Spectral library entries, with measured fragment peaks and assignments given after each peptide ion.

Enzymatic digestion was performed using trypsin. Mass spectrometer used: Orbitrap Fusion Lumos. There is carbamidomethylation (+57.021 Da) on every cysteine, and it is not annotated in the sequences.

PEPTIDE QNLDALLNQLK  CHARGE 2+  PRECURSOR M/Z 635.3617
101.07 : 228 (a1); 128.08 : 23; 129.07 : 20; 129.10 : 125 (y1-H2O); 130.09 : 124 (y1-NH3); 132.08 : 52
147.11 : 239 (y1); 157.13 : 25 (int AL-CO); 181.06 : 190; 183.11 : 42; 185.13 : 26 (int AL); 187.07 : 31 (int DA)
197.10 : 106; 198.09 : 253; 200.14 : 61 (int NL-CO); 201.12 : 25 (int LD-CO); 208.07 : 32; 209.06 : 94
214.16 : 26 (int QL-CO); 215.11 : 51 (a2); 224.14 : 24; 225.10 : 379 (b2-H2O); 226.08 : 446 (b2-NH3); 227.17 : 24 (int LL)
228.13 : 115 (int NL); 229.12 : 106 (int LD); 242.15 : 28 (int QL); 242.19 : 32 (y2-H2O); 243.11 : 655 (b2); 245.16 : 30
260.20 : 260 (y2); 294.14 : 235; 300.15 : 238 (int LDA); 311.17 : 286; 321.15 : 29; 322.14 : 41
338.18 : 142 (b3-H2O); 339.17 : 451 (b3-NH3); 341.22 : 46 (int LLN); 356.19 : 488 (b3); 365.18 : 45; 370.24 : 112 (y3-H2O)
371.23 : 213 (y3-NH3); 388.26 : 190 (y3); 391.16 : 236; 408.19 : 152; 413.24 : 86 (int LDAL); 426.20 : 37
436.18 : 58; 437.17 : 157; 453.21 : 194 (b4-H2O); 454.19 : 746 (b4-NH3); 462.20 : 80; 468.25 : 42
469.28 : 155 (int LLNQ); 485.27 : 198 (y4-NH3); 502.30 : 718 (y4); 507.22 : 39; 508.20 : 109; 524.24 : 129 (b5-H2O)
525.23 : 382 (b5-NH3); 527.29 : 59; 540.31 : 70; 542.25 : 53 (b5); 575.28 : 33; 582.36 : 40
592.31 : 70; 598.36 : 101 (y5-NH3); 609.33 : 34; 610.32 : 41; 615.38 : 999 (y5); 621.29 : 52
637.32 : 454 (b6-H2O); 640.37 : 28; 653.40 : 35; 655.34 : 122 (b6); 711.44 : 55 (y6-NH3); 723.40 : 28
728.47 : 690 (y6); 750.41 : 290 (b7-H2O); 768.42 : 100 (b7); 782.48 : 67 (y7-NH3); 799.50 : 832 (y7); 864.46 : 220 (b8-H2O)
881.49 : 68; 896.51 : 23 (y8-H2O); 897.51 : 95 (y8-NH3); 914.53 : 992 (y8); 925.51 : 25; 975.49 : 51
992.51 : 234 (b9-H2O); 1010.59 : 30 (y9-NH3); 1027.61 : 485 (y9); 1037.60 : 24; 1106.60 : 69; 1124.63 : 40 (y10-NH3)
1141.65 : 141 (y10); 1152.62 : 33; 1234.68 : 214; 1251.70 : 995
Posterior probability: 99%

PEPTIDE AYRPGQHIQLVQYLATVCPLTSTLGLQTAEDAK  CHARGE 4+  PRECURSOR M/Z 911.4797
101.07 : 25 (immonium Q); 110.07 : 26 (immonium H); 129.10 : 25 (y1-H2O); 130.09 : 27 (y1-NH3); 133.04 : 84 (immonium C(cam)); 136.08 : 66 (immonium Y)
143.12 : 16 (int LG-CO); 147.11 : 37 (y1); 155.08 : 18 (int PG); 156.08 : 24; 171.11 : 17 (int LG); 173.13 : 16
183.15 : 105 (int PL-CO); 199.18 : 22; 211.14 : 69 (int PL); 215.14 : 19 (int LT); 218.15 : 71 (y2); 227.17 : 30
235.12 : 33; 242.11 : 30; 242.15 : 18 (int IQ); 253.13 : 71; 268.17 : 31; 270.15 : 19
294.18 : 46 (int PLT-H2O); 299.17 : 16 (int GLQ); 312.19 : 78 (int PLT); 333.18 : 64 (y3); 341.22 : 16 (int QLV); 345.21 : 23
363.20 : 21; 371.17 : 109 (int CPL); 405.21 : 24 (int QYL); 407.20 : 16; 444.21 : 20 (y4-H2O); 454.21 : 24
462.22 : 65 (y4); 464.25 : 22; 472.22 : 32 (int CPLT); 508.24 : 21; 533.26 : 86 (y5); 556.64 : 28 (b14+++)
609.30 : 23; 634.30 : 108 (y6); 673.34 : 38 (b6); 744.36 : 24; 745.33 : 56 (y7-NH3); 755.39 : 17
756.37 : 17; 762.36 : 89 (y7); 772.91 : 18 (y15++); 781.40 : 71; 810.40 : 91 (b7); 820.46 : 46
826.43 : 18; 856.47 : 17; 871.48 : 19; 875.45 : 85 (y8); 894.44 : 16; 895.48 : 23
923.48 : 73 (b8); 932.47 : 490 (y9); 1004.54 : 52; 1036.05 : 17; 1036.57 : 17; 1041.55 : 22
1042.03 : 18; 1045.55 : 150 (y10); 1051.54 : 223 (b9); 1136.63 : 40 (a10); 1146.60 : 91 (y11); 1164.60 : 56
1164.63 : 242 (b10); 1197.59 : 26; 1233.63 : 130 (y12); 1235.67 : 28; 1235.70 : 62 (a11); 1263.69 : 414 (b11)
1280.72 : 76; 1334.67 : 160 (y13); 1363.76 : 32 (a12); 1391.75 : 862 (b12); 1447.75 : 16; 1526.80 : 36 (y15-H2O)
1526.81 : 175 (a13); 1537.79 : 59 (b13-NH3); 1544.81 : 110 (y15); 1546.80 : 18; 1554.81 : 999 (b13); 1667.90 : 549 (b14)
1738.93 : 454 (b15); 1795.95 : 55; 1821.98 : 664 (b16-H2O); 1839.98 : 198 (b16); 1840.00 : 38; 1893.05 : 26
1921.04 : 264 (b17-H2O); 1939.06 : 87 (b17); 1990.06 : 33; 2099.08 : 217 (b18)
Posterior probability: 99%

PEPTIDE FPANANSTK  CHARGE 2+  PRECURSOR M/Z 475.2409
110.07 : 70; 115.09 : 11; 120.08 : 383 (immonium F); 129.10 : 103 (y1-H2O); 130.09 : 43 (y1-NH3); 133.06 : 80
141.10 : 95 (int PA-CO); 147.11 : 68 (y1); 157.10 : 15; 158.09 : 27 (int AN-CO); 159.09 : 35; 169.10 : 89 (int PA)
175.12 : 110; 178.19 : 24; 181.06 : 12; 186.09 : 22 (int AN); 196.43 : 13; 208.66 : 12
217.13 : 124 (a2); 227.07 : 42; 228.10 : 22; 228.11 : 12; 228.13 : 98; 244.09 : 153
245.10 : 21; 245.13 : 59 (b2); 246.16 : 32; 248.16 : 24 (y2); 251.15 : 17; 260.64 : 22 (y5++)
282.14 : 16; 283.14 : 43 (int PAN); 304.16 : 26; 316.17 : 15 (b3); 333.19 : 14; 335.19 : 37 (y3)
344.17 : 25 (y7-H2O++); 353.69 : 24; 354.18 : 14 (int PANA); 356.16 : 16; 376.17 : 22; 383.21 : 64
392.70 : 26 (y8-H2O++); 393.20 : 57 (y8-NH3++); 409.21 : 34; 449.24 : 58 (y4); 451.19 : 24; 458.21 : 62
468.22 : 17 (int PANAN); 503.25 : 16; 520.27 : 154 (y5); 590.28 : 20; 607.30 : 212; 617.29 : 31 (y6-NH3)
634.31 : 309 (y6); 645.28 : 21; 687.34 : 19 (y7-H2O); 688.33 : 45 (y7-NH3); 705.35 : 660 (y7); 707.38 : 27
716.32 : 22; 785.37 : 17; 802.40 : 999 (y8)
Posterior probability: 99%

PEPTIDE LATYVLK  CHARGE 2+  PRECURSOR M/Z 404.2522
106.67 : 23; 110.07 : 58; 115.97 : 21; 118.77 : 24; 119.56 : 22; 120.08 : 31
129.10 : 380 (y1-H2O); 130.09 : 175 (y1-NH3); 134.53 : 26; 136.08 : 620 (immonium Y); 147.11 : 496 (y1); 148.88 : 32
157.13 : 999 (a2); 157.15 : 62; 159.09 : 55; 170.06 : 54; 173.09 : 38 (int AT); 175.12 : 133
185.13 : 381 (b2); 185.16 : 61; 230.13 : 74; 235.14 : 322 (int YV-CO); 237.12 : 404 (int TY-CO); 242.19 : 122 (y2-H2O)
246.93 : 42; 247.11 : 44 (int TY-H2O); 258.12 : 48; 260.20 : 939 (y2); 263.14 : 194 (int YV); 265.12 : 846 (int TY)
268.17 : 70 (b3-H2O); 290.15 : 72; 307.14 : 38; 318.14 : 732 (int ATY-H2O); 318.18 : 52; 325.91 : 53
336.15 : 343 (int ATY); 346.17 : 45 (int TYV-H2O); 359.26 : 472 (y3); 364.19 : 604 (int TYV); 376.22 : 43; 407.23 : 149
417.21 : 113; 432.26 : 84; 435.22 : 310 (int ATYV); 502.31 : 92; 522.32 : 211 (y4); 530.30 : 89 (b5-H2O)
545.34 : 198; 557.34 : 42; 616.38 : 58; 623.38 : 704 (y5); 633.37 : 70; 676.40 : 341 (y6-H2O)
694.41 : 666 (y6); 694.54 : 39; 708.41 : 144
Posterior probability: 99%

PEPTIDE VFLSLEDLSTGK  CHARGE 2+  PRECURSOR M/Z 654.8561
101.07 : 17; 102.05 : 17 (immonium E); 104.05 : 17; 110.07 : 38; 120.07 : 30; 120.08 : 580 (immonium F)
120.35 : 13; 129.10 : 83 (y1-H2O); 130.09 : 14 (y1-NH3); 136.07 : 57; 144.10 : 15; 147.11 : 35 (y1)
148.04 : 15; 166.09 : 38; 167.08 : 35; 173.13 : 45 (int LS-CO); 178.21 : 33; 183.15 : 28
184.11 : 34; 187.11 : 21 (y2-NH3); 189.96 : 14; 201.12 : 69 (int LS); 203.12 : 98; 204.13 : 67 (y2)
212.10 : 64; 215.14 : 22; 217.13 : 29; 219.15 : 720 (a2); 225.12 : 21; 228.13 : 24
233.13 : 31; 233.16 : 82; 242.15 : 43; 246.09 : 49; 247.14 : 520 (b2); 251.12 : 203
252.11 : 60; 263.14 : 999; 279.12 : 262; 283.14 : 44; 301.12 : 78; 305.18 : 124 (y3)
330.18 : 27; 343.13 : 152; 358.16 : 39 (int LED); 359.17 : 101; 360.15 : 148; 360.23 : 32 (b3)
377.18 : 203; 392.21 : 199 (y4); 393.16 : 172; 423.21 : 22; 427.18 : 25; 429.25 : 33 (b4-H2O)
441.17 : 28; 445.20 : 30 (int SLED); 447.26 : 23 (b4); 448.22 : 25; 449.23 : 32; 498.28 : 24
505.30 : 132 (y5); 519.19 : 85; 530.28 : 34; 540.27 : 25; 558.28 : 54; 603.36 : 20
620.33 : 126 (y6); 638.27 : 38; 660.76 : 20; 728.36 : 24; 731.36 : 31 (y7-H2O); 732.40 : 49
746.38 : 21; 749.37 : 247 (y7); 759.41 : 25; 862.45 : 367 (y8); 921.43 : 32; 931.47 : 48 (y9-H2O)
949.48 : 755 (y9); 976.53 : 25; 1044.57 : 45 (y10-H2O); 1062.56 : 514 (y10); 1209.63 : 50 (y11)
Posterior probability: 99%

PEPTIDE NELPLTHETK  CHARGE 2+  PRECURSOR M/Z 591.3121
102.05 : 26 (immonium E); 110.07 : 19 (immonium H); 129.10 : 40 (y1-H2O); 130.09 : 18 (y1-NH3); 147.11 : 74 (y1); 171.08 : 17
181.06 : 14; 183.15 : 20 (int LP-CO); 185.06 : 19; 187.14 : 15 (int LT-CO); 193.10 : 15; 198.09 : 11
199.07 : 40; 201.12 : 11; 211.14 : 17 (int LP); 215.14 : 37 (int LT); 216.10 : 226 (a2); 218.15 : 13
226.08 : 112 (b2-H2O); 227.06 : 17 (b2-NH3); 239.11 : 24 (int TH); 244.09 : 470 (b2); 248.16 : 35 (y2); 260.20 : 183
267.11 : 43 (int HE); 298.14 : 34; 312.15 : 80; 330.17 : 75; 331.17 : 107; 332.17 : 111
339.17 : 25 (b3-H2O); 340.15 : 44 (b3-NH3); 348.23 : 21; 349.23 : 24; 357.18 : 205 (b3); 368.15 : 29 (int THE)
376.23 : 54; 416.26 : 12; 417.26 : 31; 421.25 : 15; 427.25 : 15; 431.24 : 13
444.25 : 10; 445.26 : 19; 449.25 : 40 (int PLTH); 462.32 : 13; 496.25 : 12 (y4-H2O); 509.23 : 14
514.26 : 87 (y4); 550.30 : 19; 560.28 : 16; 573.35 : 96; 578.29 : 122 (int PLTHE); 595.29 : 27
597.30 : 21 (y5-H2O); 615.31 : 115 (y5); 661.33 : 27; 679.34 : 61 (int PLTHET); 691.37 : 19; 697.35 : 25
728.39 : 65 (y6); 798.42 : 21; 807.43 : 116 (y7-H2O); 807.88 : 11; 825.45 : 999 (y7); 872.40 : 10
920.52 : 22 (y8-H2O); 938.53 : 181 (y8); 1077.55 : 45; 1176.59 : 18
Posterior probability: 99%